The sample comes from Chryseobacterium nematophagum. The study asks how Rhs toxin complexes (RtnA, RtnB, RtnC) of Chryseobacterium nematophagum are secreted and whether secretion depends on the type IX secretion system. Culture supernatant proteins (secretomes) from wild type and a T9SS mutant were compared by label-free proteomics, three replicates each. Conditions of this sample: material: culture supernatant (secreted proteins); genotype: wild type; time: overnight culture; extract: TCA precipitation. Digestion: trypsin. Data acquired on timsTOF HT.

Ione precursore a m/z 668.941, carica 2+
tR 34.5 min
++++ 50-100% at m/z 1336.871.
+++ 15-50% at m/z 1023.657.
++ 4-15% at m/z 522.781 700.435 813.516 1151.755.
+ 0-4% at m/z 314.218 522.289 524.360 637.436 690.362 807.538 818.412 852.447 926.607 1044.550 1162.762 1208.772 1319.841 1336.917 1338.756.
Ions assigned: p 1336.871, y9 1023.657, y6 700.435, y10 1151.755, y7 813.516, b3 314.218, y8 926.607, y11 1208.772, b6 637.436, b5 524.360, b11 1162.762, b8 807.538
Proposed sequence: KGKPILGLEIIR
Assignment confidence: high
Alternative assignments: none found
Modified residues: none
Molecular formula: C62H113N17O15
Monoisotopic mass: 1335.8602 Da
Share of listed intensity explained: 91%
Protein: DUF2147 domain-containing protein (D1631_06540, A0A3M7L9J9)
Position in protein: 73-84
Neutral mass: 1335.867 Da